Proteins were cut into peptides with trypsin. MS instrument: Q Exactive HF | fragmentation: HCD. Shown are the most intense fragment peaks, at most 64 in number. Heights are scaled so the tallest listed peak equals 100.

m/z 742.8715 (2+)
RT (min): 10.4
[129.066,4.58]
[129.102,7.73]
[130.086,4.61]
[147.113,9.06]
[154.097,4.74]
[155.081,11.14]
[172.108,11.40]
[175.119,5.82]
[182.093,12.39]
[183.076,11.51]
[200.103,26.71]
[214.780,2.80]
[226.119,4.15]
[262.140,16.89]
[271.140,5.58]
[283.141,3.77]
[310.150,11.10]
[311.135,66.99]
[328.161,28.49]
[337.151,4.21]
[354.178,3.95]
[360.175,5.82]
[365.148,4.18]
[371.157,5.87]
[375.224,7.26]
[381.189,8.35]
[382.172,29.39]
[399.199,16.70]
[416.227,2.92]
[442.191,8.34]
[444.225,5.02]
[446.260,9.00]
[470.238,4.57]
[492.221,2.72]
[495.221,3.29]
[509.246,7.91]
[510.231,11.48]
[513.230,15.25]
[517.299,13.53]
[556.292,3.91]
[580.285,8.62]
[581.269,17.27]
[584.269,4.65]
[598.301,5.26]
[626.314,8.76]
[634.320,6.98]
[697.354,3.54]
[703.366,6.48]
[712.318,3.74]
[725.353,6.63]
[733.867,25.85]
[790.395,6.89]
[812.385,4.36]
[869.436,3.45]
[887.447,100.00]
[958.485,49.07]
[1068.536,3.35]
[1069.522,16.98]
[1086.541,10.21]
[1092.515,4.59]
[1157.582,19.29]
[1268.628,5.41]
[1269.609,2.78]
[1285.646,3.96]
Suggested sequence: QAQAQAPSGEAAIDK
P(correct): 99%
Could also be: none
Modifications: none
Precursor error: +1.2 ppm
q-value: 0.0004
Stretches of unproven order: Q1-A2, G9-E10
Identified fragments: y1-H2O = 129.102, y1-NH3 = 130.086, y1 = 147.113, a2 = 172.108, b2-H2O = 182.093, b2-NH3 = 183.076, b2 = 200.103, y2 = 262.140, internal-AQA = 271.140, b3-H2O = 310.150, b3-NH3 = 311.135, b3 = 328.161, internal-PSGE = 371.157, y3 = 375.224, b4-H2O = 381.189, b4-NH3 = 382.172, b4 = 399.199, internal-PSGEA = 442.191, y9++ = 444.225, y4 = 446.260, b5-H2O = 509.246, b5-NH3 = 510.231, internal-PSGEAA = 513.230, y5 = 517.299, b6-H2O = 580.285, b6-NH3 = 581.269, y13-H2O++ = 634.320, y7 = 703.366, parent-H2O++ = 733.867, y8 = 790.395, y9-H2O = 869.436, y9 = 887.447, y10 = 958.485, y11-H2O = 1068.536, y11-NH3 = 1069.522, y11 = 1086.541, b12-H2O = 1092.515, y12 = 1157.582, y13 = 1285.646